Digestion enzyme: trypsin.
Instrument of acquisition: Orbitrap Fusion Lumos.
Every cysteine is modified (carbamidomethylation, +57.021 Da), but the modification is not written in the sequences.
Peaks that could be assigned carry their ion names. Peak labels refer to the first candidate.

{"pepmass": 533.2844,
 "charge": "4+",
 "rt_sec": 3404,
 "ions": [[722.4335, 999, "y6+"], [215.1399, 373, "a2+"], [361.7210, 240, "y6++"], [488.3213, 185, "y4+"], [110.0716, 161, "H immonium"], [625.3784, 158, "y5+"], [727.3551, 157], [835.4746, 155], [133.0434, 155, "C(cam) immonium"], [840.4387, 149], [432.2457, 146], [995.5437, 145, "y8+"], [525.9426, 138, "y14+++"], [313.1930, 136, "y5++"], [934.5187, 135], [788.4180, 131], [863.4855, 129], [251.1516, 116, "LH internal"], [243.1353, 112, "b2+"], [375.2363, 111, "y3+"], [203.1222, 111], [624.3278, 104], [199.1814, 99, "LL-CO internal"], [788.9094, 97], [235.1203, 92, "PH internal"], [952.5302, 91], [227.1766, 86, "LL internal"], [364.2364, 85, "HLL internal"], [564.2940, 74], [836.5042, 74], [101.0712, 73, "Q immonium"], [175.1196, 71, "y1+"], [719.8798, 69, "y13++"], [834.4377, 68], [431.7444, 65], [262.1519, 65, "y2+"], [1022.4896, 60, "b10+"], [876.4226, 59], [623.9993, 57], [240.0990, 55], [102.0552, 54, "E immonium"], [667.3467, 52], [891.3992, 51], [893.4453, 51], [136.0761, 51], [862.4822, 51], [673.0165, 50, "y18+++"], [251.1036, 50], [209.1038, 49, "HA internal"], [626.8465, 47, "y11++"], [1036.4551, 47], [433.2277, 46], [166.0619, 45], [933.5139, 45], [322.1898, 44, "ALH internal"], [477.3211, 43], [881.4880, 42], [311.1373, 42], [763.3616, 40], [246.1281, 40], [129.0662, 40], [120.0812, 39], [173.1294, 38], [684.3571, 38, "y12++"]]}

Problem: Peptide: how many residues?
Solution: Residue count: 19.

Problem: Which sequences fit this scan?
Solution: LEQALHADSGLCLPHLLSR
Probability: 0.99
Close rivals: -

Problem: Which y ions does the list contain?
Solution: y1, y2, y3, y4, y5, y6, y8, y11, y12, y13, y14 and y18.

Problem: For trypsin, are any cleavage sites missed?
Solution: No site was missed.

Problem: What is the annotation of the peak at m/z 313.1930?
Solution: Peak m/z 313.1930 -> y5++: the last 5 residues (HLLSR), charge 2+.